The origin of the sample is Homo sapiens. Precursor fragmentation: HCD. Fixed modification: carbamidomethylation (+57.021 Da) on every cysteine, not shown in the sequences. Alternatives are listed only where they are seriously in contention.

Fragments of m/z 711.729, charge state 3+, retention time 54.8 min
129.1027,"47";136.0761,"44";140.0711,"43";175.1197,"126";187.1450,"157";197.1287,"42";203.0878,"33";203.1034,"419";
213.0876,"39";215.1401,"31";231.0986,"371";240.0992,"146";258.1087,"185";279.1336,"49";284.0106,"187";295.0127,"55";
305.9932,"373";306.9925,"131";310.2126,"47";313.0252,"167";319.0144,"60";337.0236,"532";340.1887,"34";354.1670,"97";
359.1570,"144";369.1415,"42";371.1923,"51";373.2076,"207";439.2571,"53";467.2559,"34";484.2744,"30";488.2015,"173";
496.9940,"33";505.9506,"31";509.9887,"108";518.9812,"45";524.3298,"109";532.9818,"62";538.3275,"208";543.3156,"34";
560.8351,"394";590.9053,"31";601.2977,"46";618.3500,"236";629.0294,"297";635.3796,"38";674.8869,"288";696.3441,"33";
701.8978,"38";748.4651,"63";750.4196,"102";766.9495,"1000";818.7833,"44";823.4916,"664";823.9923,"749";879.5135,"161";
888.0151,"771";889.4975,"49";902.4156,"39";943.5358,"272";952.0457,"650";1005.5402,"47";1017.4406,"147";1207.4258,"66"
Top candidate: TEQELLALDTIRPEHVLR (confidence 99%)
Chemical formula: C93H157N27O30; Intensity explained: 67%; Cleavages seen: 10 of 17; Source protein: Protein unc-119 homolog B (UNC119B, A6NIH7); Location: 58-75; Protein's organism: Homo sapiens
Peak assignments:
129.1027,"47" <?>;136.0761,"44" <?>;140.0711,"43" <?>;175.1197,"126" <y1>;187.1450,"157" <int TI-CO>;197.1287,"42" <int TI-H2O>;203.0878,"33" <?>;203.1034,"419" <a2>;
213.0876,"39" <b2-H2O>;215.1401,"31" <int TI>;231.0986,"371" <b2>;240.0992,"146" <int EQ-H2O>;258.1087,"185" <int EQ>;279.1336,"49" <?>;284.0106,"187" <?>;295.0127,"55" <?>;
305.9932,"373" <?>;306.9925,"131" <?>;310.2126,"47" <?>;313.0252,"167" <?>;319.0144,"60" <?>;337.0236,"532" <?>;340.1887,"34" <?>;354.1670,"97" <?>;
359.1570,"144" <b3>;369.1415,"42" <?>;371.1923,"51" <int QEL>;373.2076,"207" <?>;439.2571,"53" <?>;467.2559,"34" <?>;484.2744,"30" <int QELL>;488.2015,"173" <b4>;
496.9940,"33" <?>;505.9506,"31" <?>;509.9887,"108" <?>;518.9812,"45" <?>;524.3298,"109" <y4>;532.9818,"62" <?>;538.3275,"208" <?>;543.3156,"34" <?>;
560.8351,"394" <y9++>;590.9053,"31" <?>;601.2977,"46" <?>;618.3500,"236" <y10++>;629.0294,"297" <?>;635.3796,"38" <?>;674.8869,"288" <y11++>;696.3441,"33" <?>;
701.8978,"38" <y12-NH3++>;748.4651,"63" <?>;750.4196,"102" <y6>;766.9495,"1000" <y13++>;818.7833,"44" <?>;823.4916,"664" <y14++>;823.9923,"749" <y14++ M+1>;879.5135,"161" <y15-NH3++>;
888.0151,"771" <y15++>;889.4975,"49" <y7-NH3>;902.4156,"39" <?>;943.5358,"272" <y16-NH3++>;952.0457,"650" <y16++>;1005.5402,"47" <?>;1017.4406,"147" <?>;1207.4258,"66" <?>